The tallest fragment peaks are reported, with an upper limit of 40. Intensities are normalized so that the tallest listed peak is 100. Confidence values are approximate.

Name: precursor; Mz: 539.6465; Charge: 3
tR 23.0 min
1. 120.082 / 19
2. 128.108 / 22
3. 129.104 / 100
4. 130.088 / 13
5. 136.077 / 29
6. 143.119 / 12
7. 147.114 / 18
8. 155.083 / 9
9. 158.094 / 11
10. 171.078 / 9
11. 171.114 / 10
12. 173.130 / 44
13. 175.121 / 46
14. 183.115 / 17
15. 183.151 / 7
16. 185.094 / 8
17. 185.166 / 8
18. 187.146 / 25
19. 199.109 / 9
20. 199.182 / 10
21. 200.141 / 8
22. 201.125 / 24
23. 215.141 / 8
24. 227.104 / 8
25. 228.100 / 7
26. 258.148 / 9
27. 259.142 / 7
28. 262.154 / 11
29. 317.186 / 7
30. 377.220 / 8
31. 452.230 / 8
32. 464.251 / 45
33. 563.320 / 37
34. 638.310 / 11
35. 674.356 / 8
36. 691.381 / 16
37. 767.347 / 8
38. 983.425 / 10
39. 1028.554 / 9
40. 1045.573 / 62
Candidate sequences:
#1 VTSGVKPSGLQVSTTR [90%]
Modified residues: none
Molecular formula: C68H121N21O24
Monoisotopic mass: 1615.8893 Da
Bonds covered: 7 of 15
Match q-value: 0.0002
From protein: Periaxin (Prx, Q63425)
Order not shown by the fragments: V1-T2, S3-K6, P7-L10
Peak labels: y10 (1045.573); y1 (175.121); y4 (464.251); a2 (173.130); y5 (563.320); b2 (201.125); b2-H2O (183.115); y6 (691.381); int(GL-CO) (143.119); y1-NH3 (158.094); int(GL) (171.114); y10-NH3 (1028.554); int(SGL) (258.148); int(PS) (185.094); y3 (377.220); y6-NH3 (674.356); y2-NH3 (259.142)

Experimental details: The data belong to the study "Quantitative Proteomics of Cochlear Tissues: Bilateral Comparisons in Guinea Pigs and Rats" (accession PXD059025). The study covers Rattus norvegicus and Cavia porcellus. Whole cochlea protein extraction, SDS-PAGE separation (about 90 µg protein), in-gel trypsin digestion of gel slices; nanoLC (UltiMate 3000) on Q Exactive Orbitrap, data-dependent top-10 MS/MS, label-free. Sample details: run type: fraction series; material: cochlea (whole tissue); health: healthy; extract: SDS-PAGE in-gel trypsin digest; fraction: gel slice 2. The enzyme used for digestion was trypsin. Peptides were fragmented with HCD and the spectra were recorded on Q Exactive.